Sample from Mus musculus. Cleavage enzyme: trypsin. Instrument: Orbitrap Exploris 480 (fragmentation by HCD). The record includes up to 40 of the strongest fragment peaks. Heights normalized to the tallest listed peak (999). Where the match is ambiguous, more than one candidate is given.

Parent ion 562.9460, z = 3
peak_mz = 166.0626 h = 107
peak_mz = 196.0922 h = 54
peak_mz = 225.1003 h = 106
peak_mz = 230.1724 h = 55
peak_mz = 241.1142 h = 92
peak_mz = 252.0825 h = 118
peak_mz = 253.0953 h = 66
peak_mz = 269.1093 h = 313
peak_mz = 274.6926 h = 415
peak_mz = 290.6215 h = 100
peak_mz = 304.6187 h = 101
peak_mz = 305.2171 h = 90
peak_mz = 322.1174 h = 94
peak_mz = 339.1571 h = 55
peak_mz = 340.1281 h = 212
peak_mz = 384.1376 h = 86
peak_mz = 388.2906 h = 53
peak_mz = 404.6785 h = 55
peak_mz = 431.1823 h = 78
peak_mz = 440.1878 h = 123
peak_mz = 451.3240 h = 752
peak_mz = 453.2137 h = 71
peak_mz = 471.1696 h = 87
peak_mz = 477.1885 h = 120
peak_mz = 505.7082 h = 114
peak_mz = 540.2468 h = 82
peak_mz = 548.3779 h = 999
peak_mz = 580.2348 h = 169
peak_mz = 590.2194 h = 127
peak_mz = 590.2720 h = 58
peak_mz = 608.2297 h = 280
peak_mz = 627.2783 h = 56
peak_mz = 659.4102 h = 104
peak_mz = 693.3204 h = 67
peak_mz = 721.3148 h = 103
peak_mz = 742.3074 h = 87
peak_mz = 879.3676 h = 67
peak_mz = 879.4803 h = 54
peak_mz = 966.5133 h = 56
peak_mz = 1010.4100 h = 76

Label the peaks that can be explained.
548.3779: y(2)
451.3240: y(1)
274.6926: y(2)++
440.1878: b(7)++
505.7082: b(8)++
659.4102: y(3)-H2O
305.2171: tag ion
431.1823: b(7)-H2O++
1010.4100: b(8)
879.3676: b(7)
339.1571: b(5)++

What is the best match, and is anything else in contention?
{"(+42.01)-MSRPYDSMEPK(+304.21)": "95%"}